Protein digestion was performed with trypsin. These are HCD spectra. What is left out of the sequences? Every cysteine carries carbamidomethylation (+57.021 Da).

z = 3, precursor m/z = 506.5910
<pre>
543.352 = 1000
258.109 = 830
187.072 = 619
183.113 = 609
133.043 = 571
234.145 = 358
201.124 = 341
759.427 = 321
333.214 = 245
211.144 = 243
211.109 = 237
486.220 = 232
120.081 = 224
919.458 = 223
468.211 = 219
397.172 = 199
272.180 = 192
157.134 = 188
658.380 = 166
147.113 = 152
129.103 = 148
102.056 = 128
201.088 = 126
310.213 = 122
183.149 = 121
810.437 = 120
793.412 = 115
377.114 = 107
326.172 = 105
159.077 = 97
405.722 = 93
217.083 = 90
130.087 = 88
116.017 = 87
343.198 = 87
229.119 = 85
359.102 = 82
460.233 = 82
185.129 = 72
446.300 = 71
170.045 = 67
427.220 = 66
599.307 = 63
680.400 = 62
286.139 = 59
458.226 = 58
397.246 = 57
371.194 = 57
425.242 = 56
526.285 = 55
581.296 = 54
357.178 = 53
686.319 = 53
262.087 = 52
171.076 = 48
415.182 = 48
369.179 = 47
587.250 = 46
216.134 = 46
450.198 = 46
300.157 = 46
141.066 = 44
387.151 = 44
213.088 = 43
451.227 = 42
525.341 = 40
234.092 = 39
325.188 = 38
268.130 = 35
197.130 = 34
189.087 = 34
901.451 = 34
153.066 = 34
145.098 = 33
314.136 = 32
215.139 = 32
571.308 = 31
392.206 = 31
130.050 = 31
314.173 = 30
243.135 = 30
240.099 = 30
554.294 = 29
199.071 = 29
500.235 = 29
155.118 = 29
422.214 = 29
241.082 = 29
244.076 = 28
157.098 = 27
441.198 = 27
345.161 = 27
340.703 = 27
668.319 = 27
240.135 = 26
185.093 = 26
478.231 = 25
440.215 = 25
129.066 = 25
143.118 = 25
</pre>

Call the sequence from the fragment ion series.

Precursor: m/z 506.5910; charge: 3+; neutral mass: 1516.751 Da.

y ladder from the C-terminus, baseline water + proton = 19.018:
y1 147.113: +128.095 = K
y2 234.145: +87.032 = S
y3 333.214: +99.069 = V
y4 446.300: +113.086 = L/I
y5 543.352: +97.052 = P
y6 658.380: +115.028 = D
y7 759.427: +101.047 = T
y8 919.458: +160.031 = C(+57.02)
Step from the last y ion to MH+: 598.30 = a gap, left open

From the N-terminus, the b series, with one proton (1.007) as its origin:
b2 229.119: +228.112 = a gap that fits D + L/I, or E + V, or M + P (order open)
b3 286.139: +57.020 = G
b4 415.182: +129.043 = E
b5 486.220: +71.038 = A
b6 599.307: +113.087 = L/I

Sequence with mass gaps: [228.112]GEALCTDPLVSK. L is written for L/I.

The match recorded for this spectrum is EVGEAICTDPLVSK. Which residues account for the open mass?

228.112 = EV (calculated 228.111)
Whole peptide: calculated 1516.744 Da, measured 1516.751.

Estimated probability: 99%
Peak assignments: 543.352 = y5, 258.109 = int(GEA), 187.072 = int(GE), 133.043 = immonium C(cam), 234.145 = y2, 201.124 = a2, 759.427 = y7, 333.214 = y3, 211.144 = int(PL), 211.109 = b2-H2O, 486.220 = b5, 919.458 = y8, 468.211 = b5-H2O, 397.172 = b4-H2O, 272.180 = y5 2+, 157.134 = int(AI-CO), 658.380 = y6, 147.113 = y1, 129.103 = y1-H2O, 102.056 = a1, 201.088 = int(EA), 310.213 = int(PLV), 183.149 = int(PL-CO), 377.114 = int(CTD), 326.172 = int(DPL), 159.077 = int(GE-CO), 217.083 = int(TD), 130.087 = y1-NH3, 229.119 = b2, 359.102 = int(CTD-H2O), 460.233 = y8 2+, 185.129 = int(AI), 446.300 = y4, 427.220 = int(TDPL), 599.307 = b6, 286.139 = b3, 458.226 = a5, 397.246 = int(PLVS), 371.194 = int(GEAI), 425.242 = int(DPLV), 581.296 = b6-H2O, 357.178 = int(VGEA), 262.087 = int(CT), 415.182 = b4, 216.134 = y2-H2O, 213.088 = int(DP), 451.227 = y8-H2O 2+, 525.341 = y5-H2O, 234.092 = int(CT-CO), 268.130 = b3-H2O, 189.087 = int(TD-CO), 901.451 = y8-H2O, 314.136 = int(TDP), 215.139 = y4-NH3 2+, 571.308 = a6, 314.173 = int(EAI), 240.099 = int(GEA-H2O), 199.071 = int(TD-H2O), 244.076 = int(CT-H2O), 157.098 = int(VG), 345.161 = int(AIC), 185.093 = int(DP-CO)